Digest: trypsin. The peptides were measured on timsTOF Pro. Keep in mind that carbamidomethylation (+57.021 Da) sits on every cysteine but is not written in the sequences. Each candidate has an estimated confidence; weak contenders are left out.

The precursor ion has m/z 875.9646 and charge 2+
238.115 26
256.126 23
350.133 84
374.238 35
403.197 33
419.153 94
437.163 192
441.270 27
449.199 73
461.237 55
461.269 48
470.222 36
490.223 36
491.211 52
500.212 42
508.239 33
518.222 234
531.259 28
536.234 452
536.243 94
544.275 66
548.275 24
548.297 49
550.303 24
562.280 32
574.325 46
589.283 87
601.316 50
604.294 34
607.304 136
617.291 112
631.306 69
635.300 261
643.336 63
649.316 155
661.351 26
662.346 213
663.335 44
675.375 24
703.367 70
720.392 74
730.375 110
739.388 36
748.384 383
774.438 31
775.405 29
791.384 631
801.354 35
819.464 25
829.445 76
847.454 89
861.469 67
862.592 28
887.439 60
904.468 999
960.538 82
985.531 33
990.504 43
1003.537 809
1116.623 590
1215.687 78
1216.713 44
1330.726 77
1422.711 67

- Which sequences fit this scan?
  VSSFDVLVLENSSGGIK 0.99

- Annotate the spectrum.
  y(9) (904.468); y(10) (1003.537); y(8) (791.384); y(11) (1116.623); b(5) (536.234); b(7) (748.384); b(6) (635.300); b(5)-H2O (518.222); y(7) (662.346); int. SSFD (437.163); a(6) (607.304); b(6)-H2O (617.291); b(7)-H2O (730.375); b(8) (847.454); int. SFD (350.133); b(9) (960.538); y(12) (1215.687); y(13) (1330.726); b(8)-H2O (829.445); a(7) (720.392); int. SFDV (449.199); y(9)-NH3 (887.439); y(6) (548.297); y(5) (461.269); y(14)(2+) (739.388); y(4) (374.238); y(10)-H2O (985.531); b(4)-H2O (403.197); a(5) (508.239); y(11)-NH3(2+) (550.303); b(3)-H2O (256.126)

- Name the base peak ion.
  Assignment for m/z 904.468: y(9), i.e. the last 9 residues (LENSSGGIK), charge 1+.

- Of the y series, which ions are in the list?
  y4, y5, y6, y7, y8, y9, y10, y11, y12, y13 and y14.